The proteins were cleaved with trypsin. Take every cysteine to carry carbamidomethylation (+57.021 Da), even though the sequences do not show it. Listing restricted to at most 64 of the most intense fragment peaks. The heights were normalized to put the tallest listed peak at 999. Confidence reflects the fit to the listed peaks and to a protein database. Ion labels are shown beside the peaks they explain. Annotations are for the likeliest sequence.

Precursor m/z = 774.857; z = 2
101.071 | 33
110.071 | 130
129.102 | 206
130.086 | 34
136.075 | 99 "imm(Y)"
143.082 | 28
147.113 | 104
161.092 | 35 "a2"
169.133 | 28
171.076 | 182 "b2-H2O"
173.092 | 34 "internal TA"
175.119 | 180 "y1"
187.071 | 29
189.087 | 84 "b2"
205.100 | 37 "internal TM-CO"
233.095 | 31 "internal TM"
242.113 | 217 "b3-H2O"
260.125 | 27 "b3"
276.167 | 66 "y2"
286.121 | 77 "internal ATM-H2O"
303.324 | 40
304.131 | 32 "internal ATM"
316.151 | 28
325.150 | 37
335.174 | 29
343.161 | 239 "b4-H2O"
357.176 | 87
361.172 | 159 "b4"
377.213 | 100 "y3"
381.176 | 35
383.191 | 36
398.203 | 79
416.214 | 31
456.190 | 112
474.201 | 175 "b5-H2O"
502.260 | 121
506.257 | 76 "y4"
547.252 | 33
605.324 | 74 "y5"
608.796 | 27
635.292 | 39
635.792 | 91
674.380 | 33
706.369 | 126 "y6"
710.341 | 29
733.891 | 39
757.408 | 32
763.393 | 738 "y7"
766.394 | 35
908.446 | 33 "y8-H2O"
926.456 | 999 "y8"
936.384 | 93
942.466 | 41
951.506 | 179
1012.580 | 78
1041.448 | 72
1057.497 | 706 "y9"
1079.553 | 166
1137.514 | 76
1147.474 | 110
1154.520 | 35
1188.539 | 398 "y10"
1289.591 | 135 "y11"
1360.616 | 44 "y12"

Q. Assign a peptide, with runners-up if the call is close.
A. STATMMYGTVETTR
Posterior probability: 0.99
Next best: none close

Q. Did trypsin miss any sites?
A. None were missed.

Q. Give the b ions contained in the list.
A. b2, b3 and b4.

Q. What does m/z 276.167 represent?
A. m/z 276.167 is assigned as y2, that is, the last 2 residues (TR), charge 1+.